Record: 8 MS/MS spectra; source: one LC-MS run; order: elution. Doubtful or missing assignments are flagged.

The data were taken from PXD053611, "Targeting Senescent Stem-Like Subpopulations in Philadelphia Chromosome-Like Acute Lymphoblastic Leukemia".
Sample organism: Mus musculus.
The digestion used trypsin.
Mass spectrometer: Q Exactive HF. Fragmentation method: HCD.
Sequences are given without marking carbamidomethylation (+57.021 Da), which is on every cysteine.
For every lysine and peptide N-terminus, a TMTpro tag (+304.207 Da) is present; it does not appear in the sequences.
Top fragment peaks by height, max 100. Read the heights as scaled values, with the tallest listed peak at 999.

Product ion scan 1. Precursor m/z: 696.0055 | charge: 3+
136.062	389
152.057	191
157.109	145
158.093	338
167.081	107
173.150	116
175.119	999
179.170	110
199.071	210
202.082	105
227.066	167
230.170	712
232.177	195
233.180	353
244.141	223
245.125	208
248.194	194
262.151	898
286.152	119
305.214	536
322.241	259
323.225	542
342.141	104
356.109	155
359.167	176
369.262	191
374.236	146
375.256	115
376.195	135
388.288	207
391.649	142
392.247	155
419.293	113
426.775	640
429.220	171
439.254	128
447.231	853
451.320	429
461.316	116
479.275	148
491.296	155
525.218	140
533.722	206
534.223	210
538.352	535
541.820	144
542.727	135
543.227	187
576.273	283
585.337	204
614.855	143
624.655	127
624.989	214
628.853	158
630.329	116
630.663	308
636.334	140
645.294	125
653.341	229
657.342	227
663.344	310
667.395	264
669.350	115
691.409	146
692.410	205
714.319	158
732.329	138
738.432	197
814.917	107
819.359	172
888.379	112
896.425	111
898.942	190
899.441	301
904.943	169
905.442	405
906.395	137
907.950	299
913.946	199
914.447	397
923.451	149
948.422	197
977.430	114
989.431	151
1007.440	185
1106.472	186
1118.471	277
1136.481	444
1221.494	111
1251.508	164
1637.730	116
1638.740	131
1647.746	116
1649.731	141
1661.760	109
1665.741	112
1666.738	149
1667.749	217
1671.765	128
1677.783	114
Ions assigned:
mz,ion
157.109,y1-H2O
158.093,y1-NH3
175.119,y1
244.141,y2-H2O
245.125,y2-NH3
262.151,y2
305.214,whole tag
359.167,y3-NH3
369.262,b1²⁺
376.195,y3
426.775,b2²⁺
429.220,y4-H2O
447.231,y4
491.296,b3²⁺
541.820,b4²⁺
576.273,y5
585.337,b5²⁺
628.853,b6²⁺
645.294,y6-H3PO4
663.344,precursor-H3PO4³⁺
732.329,y7-H3PO4
819.359,y8-H3PO4
906.395,y9-H3PO4
1007.440,y10-H3PO4
1136.481,y11-H3PO4
1251.508,y12-H3PO4
Candidate: KDETSSSS[Phospho]EANSR [0.90]; KDETSSS[Phospho]SEANSR [0.05]

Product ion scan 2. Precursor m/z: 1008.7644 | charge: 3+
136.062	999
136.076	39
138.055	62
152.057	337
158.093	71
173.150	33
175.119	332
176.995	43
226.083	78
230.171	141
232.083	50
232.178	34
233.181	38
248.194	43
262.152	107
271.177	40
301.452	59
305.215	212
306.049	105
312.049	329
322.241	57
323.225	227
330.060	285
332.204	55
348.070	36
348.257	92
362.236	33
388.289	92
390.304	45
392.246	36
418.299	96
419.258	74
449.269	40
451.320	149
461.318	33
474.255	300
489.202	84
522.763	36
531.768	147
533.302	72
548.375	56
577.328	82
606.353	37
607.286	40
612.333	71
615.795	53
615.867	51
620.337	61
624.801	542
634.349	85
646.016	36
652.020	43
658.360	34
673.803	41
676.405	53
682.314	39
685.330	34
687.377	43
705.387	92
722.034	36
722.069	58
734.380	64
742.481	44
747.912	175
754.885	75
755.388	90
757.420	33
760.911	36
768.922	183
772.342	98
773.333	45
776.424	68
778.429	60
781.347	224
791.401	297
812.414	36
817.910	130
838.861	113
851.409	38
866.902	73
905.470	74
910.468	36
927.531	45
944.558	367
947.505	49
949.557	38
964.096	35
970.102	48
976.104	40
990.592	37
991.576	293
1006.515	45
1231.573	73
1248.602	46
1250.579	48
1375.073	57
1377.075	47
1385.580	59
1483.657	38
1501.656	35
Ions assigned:
mz,ion
158.093,y1-NH3
175.119,y1
271.177,y2-NH3
305.215,whole tag
419.258,b1
474.255,y10²⁺
522.763,y11-H2O²⁺
531.768,y11²⁺
533.302,b2
606.353,a3
615.795,y13-H2O²⁺
620.337,y6
624.801,y13²⁺
634.349,b3
673.803,y14-NH3²⁺
682.314,y14²⁺
687.377,b4-H2O
705.387,b4
734.380,y8
776.424,b5
781.347,y16-H3PO4²⁺
791.401,y9
947.505,y10
976.104,precursor-H3PO4³⁺
1231.573,y13-NH3
1248.602,y13
Candidate: NNTAADTEDEES[Phospho]DGEDRGGGTSGSLR [0.65]; NNTAADT[Phospho]EDEESDGEDRGGGTSGSLR [0.35]

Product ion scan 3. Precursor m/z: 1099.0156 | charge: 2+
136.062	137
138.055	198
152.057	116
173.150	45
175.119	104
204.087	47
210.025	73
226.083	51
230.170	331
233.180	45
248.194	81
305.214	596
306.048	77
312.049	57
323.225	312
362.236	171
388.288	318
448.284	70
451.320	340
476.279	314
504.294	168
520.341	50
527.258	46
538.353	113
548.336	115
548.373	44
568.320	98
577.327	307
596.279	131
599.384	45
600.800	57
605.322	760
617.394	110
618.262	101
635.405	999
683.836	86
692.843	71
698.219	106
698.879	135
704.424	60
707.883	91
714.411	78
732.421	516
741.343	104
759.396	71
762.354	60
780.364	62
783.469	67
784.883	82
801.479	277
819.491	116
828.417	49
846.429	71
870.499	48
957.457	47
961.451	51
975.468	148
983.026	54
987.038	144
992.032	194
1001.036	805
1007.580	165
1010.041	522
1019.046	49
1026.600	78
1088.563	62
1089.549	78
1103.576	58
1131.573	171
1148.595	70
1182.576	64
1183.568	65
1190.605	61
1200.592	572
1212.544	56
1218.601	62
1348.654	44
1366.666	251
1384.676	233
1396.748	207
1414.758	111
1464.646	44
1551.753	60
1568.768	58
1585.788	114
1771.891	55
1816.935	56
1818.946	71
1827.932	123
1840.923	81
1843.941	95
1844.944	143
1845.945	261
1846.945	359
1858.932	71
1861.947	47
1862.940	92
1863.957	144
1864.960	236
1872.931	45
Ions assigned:
mz,ion
305.214,whole tag
362.236,b1
448.284,a2
451.320,y1
476.279,b2
520.341,y2-H2O
527.258,int(PGSER)
538.353,y2
577.327,a3
600.800,b9-H3PO4²⁺
605.322,b3
617.394,y3-H2O
635.405,y3
704.424,y4-H3PO4
759.396,b5
801.479,y5-H3PO4
828.417,b6-H2O
846.429,b6
957.457,b7-H2O
975.468,b7
1103.576,a8
1131.573,b8
1200.592,b9-H3PO4
1464.646,b11-H3PO4
Candidate: GNEPGSERS[Phospho]PS[Phospho]PSK [0.98]

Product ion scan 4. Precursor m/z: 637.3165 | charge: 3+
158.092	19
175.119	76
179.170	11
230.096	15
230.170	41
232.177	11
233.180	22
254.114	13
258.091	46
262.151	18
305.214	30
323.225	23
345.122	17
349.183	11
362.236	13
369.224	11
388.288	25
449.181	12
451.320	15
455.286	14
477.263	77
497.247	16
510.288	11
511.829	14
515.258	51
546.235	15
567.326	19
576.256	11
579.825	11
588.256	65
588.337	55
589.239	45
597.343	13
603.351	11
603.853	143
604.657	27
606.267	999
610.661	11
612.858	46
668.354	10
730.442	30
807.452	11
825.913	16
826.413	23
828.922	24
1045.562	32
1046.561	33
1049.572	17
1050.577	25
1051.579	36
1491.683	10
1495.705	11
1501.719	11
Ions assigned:
mz,ion
158.092,y1-NH3
175.119,y1
230.096,int(PC-CO)
258.091,int(PC)
262.151,y2
305.214,whole tag
345.122,int(PCS)
349.183,y3
362.236,b1
455.286,b3²⁺
477.263,b2
511.829,b4²⁺
588.256,y5-H2O
589.239,y5-NH3
603.853,b6-H3PO4²⁺
604.657,precursor-H3PO4³⁺
606.267,y5
668.354,y9-H3PO4²⁺
Candidate: GDKLS[Phospho]DPCSSR [0.99]

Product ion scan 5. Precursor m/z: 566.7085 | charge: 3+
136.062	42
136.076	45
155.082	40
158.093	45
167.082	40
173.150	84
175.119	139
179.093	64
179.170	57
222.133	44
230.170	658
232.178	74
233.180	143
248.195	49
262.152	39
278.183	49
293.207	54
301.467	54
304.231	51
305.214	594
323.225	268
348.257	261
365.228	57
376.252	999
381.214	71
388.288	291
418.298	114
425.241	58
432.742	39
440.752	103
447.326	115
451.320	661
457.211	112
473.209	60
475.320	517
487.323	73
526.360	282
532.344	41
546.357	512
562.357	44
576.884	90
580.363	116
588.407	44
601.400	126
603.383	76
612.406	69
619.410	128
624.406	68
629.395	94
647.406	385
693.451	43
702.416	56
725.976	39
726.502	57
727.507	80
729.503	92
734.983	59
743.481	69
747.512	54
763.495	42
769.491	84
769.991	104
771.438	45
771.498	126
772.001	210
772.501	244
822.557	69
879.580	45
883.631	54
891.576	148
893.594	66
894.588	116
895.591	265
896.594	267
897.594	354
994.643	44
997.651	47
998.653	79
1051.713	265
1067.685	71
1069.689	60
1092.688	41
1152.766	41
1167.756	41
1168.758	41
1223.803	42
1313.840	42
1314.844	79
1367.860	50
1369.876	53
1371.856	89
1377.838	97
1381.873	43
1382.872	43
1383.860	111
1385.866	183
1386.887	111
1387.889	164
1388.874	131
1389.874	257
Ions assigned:
mz,ion
305.214,whole tag
348.257,a1
376.252,b1
447.326,a2
451.320,y1
475.320,b2
526.360,y4²⁺
546.357,b3
576.884,y5²⁺
601.400,int(PAK)
612.406,y6²⁺
619.410,a4
624.406,b7²⁺
629.395,b4-H2O
647.406,b4
883.631,y2
1051.713,y4
1152.766,y5
1223.803,y6
Candidate: AVATPAKK [0.99]

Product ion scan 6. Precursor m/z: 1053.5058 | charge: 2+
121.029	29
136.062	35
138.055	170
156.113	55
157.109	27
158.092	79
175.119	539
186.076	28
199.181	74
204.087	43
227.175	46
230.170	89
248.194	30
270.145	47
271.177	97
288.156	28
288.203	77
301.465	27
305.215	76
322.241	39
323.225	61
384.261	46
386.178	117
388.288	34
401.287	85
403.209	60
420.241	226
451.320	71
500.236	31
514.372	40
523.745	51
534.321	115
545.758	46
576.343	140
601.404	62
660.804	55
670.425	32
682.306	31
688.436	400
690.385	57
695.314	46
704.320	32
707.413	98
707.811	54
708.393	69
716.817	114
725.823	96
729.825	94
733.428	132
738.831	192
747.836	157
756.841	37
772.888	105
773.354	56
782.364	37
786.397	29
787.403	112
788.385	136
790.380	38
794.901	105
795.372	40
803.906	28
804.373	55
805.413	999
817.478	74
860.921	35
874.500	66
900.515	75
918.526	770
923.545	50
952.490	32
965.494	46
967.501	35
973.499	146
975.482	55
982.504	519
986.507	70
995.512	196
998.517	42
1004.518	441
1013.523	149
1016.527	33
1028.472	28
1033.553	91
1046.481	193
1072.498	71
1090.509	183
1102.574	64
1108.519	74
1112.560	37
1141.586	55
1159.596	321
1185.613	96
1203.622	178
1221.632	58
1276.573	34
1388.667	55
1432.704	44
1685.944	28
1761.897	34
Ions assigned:
mz,ion
157.109,y1-H2O
158.092,y1-NH3
175.119,y1
199.181,int(II-CO)
227.175,int(II)
270.145,int(SSI-H2O)
271.177,y2-NH3
288.156,int(SSI)
288.203,y2
305.215,whole tag
384.261,y3-NH3
386.178,int(RGGD)
401.287,y3
420.241,b1
514.372,y4
545.758,b8-H3PO4²⁺
576.343,b2
601.404,y5
660.804,b10-H3PO4²⁺
670.425,y6-H2O
688.436,y6
690.385,b4
704.320,b11-H3PO4²⁺
747.836,b12-H3PO4²⁺
756.841,y14-H2O²⁺
787.403,b5-H2O
788.385,b5-NH3
794.901,y15-H3PO4²⁺
804.373,b13-H3PO4²⁺
805.413,b5
817.478,y7
860.921,b14-H3PO4²⁺
900.515,y8-H2O
918.526,y8
975.482,b7-H3PO4
1004.518,precursor-H3PO4²⁺
1016.527,y9-NH3
1033.553,y9
1090.509,b8-H3PO4
1102.574,y10-H3PO4
1203.622,y11-H3PO4
1432.704,y14-H3PO4
Candidate: DRGGDTS[Phospho]DTESSIIIR [0.95]

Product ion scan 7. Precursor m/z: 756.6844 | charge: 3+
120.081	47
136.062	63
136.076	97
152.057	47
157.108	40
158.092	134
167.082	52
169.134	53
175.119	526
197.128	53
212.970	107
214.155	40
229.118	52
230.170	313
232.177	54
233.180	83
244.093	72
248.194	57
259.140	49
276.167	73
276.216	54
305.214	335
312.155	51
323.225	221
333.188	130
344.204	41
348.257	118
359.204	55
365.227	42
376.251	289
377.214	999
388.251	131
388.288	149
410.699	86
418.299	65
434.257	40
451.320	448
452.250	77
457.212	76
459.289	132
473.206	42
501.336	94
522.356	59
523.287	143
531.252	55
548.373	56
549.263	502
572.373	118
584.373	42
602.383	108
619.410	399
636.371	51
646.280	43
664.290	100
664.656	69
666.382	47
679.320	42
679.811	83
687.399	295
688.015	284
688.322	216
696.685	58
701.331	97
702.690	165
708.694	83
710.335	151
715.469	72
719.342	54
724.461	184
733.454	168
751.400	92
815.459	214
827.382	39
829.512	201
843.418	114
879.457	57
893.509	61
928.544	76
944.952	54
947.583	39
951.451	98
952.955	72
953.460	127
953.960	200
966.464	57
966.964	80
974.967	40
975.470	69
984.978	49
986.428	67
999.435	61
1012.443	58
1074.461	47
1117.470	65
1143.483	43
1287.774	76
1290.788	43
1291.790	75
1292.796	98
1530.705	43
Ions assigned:
mz,ion
157.108,y1-H2O
158.092,y1-NH3
175.119,y1
259.140,y2-NH3
276.167,y2
305.214,whole tag
348.257,a1
359.204,y3-H2O
376.251,b1
377.214,y3
410.699,y7²⁺
459.289,b2-CH4SO
523.287,b2
531.252,y5-H2O
549.263,y5
572.373,b3-CH4SO
636.371,b3
646.280,y6-H2O
664.290,y6
687.399,b4-CH4SO
710.335,y13-H3PO4²⁺
751.400,b4
815.459,b5-CH4SO
879.457,b5
928.544,b6-CH4SO
Candidate: AM[Oxidation]LDQLMGTS[Phospho]RDGDTTR [0.70]; AM[Oxidation]LDQLMGT[Phospho]SRDGDTTR [0.30]

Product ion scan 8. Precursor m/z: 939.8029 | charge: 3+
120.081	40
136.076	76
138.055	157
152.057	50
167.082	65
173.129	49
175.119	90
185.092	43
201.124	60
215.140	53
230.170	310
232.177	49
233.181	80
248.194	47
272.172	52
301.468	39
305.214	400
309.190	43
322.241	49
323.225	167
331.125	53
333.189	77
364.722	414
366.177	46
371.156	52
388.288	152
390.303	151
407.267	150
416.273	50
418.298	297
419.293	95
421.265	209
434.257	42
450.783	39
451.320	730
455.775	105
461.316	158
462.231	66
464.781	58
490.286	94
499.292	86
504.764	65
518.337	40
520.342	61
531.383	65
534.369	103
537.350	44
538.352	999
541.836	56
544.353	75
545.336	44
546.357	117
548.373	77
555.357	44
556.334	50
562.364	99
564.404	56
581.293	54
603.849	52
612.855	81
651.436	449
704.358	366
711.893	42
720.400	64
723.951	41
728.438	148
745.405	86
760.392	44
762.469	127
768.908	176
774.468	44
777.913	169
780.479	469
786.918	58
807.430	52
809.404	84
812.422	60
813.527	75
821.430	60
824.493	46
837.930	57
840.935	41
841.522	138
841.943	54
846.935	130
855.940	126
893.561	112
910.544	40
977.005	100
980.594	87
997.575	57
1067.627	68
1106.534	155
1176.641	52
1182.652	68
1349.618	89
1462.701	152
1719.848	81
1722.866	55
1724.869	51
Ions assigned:
mz,ion
173.129,int(SL-CO)
201.124,int(SL)
305.214,whole tag
331.125,int(SQD)
364.722,b4-H3PO4²⁺
421.265,b5-H3PO4²⁺
451.320,y1
461.316,b1
504.764,b6-H3PO4²⁺
520.342,y2-H2O
534.369,a2
538.352,y2
544.353,b2-H2O
545.336,b2-NH3
562.364,b2
651.436,y3
728.438,b4-H3PO4
762.469,y4-H2O
780.479,y4
841.522,b5-H3PO4
893.561,y5
980.594,y6
1067.627,y7
1182.652,y8
Candidate: RTPS[Phospho]LS[Phospho]SLNSQDSSIEISK [0.35]; RTPS[Phospho]LSSLNS[Phospho]QDSSIEISK [0.30]; RTPS[Phospho]LSS[Phospho]LNSQDSSIEISK [0.30]
Looks chimeric with: ILGADTSVDLEETGR (2+, m/z 940.50): y1 175.119, y3 333.189, y4 462.231, b2 531.383, y6 704.358, b5 774.468, y10 1106.534, b9 1176.641, y13 1349.618, y14 1462.701